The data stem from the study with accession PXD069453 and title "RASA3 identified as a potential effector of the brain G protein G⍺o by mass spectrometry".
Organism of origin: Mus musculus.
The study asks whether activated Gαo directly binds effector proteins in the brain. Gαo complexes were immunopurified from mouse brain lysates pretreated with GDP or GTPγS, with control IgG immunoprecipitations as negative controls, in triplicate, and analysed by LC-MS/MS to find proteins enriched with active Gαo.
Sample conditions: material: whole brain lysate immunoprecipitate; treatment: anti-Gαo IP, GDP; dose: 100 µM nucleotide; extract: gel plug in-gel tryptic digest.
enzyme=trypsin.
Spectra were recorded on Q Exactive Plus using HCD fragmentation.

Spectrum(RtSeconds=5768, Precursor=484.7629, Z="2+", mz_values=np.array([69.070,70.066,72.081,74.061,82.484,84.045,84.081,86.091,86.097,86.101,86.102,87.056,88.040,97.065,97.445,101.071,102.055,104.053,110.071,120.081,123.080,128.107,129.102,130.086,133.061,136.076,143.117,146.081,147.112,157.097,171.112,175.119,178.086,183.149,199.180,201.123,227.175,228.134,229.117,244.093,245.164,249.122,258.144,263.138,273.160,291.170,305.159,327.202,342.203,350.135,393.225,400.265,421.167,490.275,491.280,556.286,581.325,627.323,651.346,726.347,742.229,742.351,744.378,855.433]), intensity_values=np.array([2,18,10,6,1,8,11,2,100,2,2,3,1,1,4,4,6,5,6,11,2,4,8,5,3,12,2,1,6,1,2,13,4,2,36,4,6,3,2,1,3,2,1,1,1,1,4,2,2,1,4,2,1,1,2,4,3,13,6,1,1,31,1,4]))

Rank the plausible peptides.
LIDAYAFR
ID confidence: confident, 99%

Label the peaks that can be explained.
175.119 y1, 393.225 y3, 556.286 y4, 627.323 y5, 742.351 y6, 855.433 y7, 227.175 b2, 342.203 b3, 305.159 y2-NH3, 199.180 a2, 201.123 ID-CO internal, 229.117 ID internal, 350.135 DAY internal, 86.097 imm. L/I, 88.040 imm. D, 120.081 imm. F, 136.076 imm. Y

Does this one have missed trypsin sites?
None.

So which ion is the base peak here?
At m/z 86.097 the ion is imm. L/I, which denotes the immonium ion of leucine or isoleucine.

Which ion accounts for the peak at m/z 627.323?
Ion: y5. m/z: 627.323. Corresponds to the last 5 residues (AYAFR), charge 1+.